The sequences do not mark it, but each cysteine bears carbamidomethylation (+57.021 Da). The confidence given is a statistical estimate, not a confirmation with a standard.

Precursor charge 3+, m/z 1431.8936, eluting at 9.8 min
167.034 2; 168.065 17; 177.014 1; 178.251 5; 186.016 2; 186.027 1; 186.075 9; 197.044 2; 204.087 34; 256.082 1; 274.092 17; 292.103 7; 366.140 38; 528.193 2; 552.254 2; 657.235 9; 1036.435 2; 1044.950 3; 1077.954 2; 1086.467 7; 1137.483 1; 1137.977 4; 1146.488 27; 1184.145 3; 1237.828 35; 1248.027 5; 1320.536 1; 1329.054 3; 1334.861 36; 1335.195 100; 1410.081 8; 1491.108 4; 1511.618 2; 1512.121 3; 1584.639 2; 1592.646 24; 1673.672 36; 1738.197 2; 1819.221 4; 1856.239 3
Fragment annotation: no assignments
Best hit: no confident match

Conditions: The sample is from Homo sapiens. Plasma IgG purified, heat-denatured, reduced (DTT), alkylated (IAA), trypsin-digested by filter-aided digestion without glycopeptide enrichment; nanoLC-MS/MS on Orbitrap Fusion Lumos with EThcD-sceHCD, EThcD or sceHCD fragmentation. Experimental condition: material: blood plasma IgG; clinical group: healthy control. The protein sample was treated with trypsin for digestion. For these measurements the instrument was Orbitrap Fusion Lumos and fragmentation was done by HCD.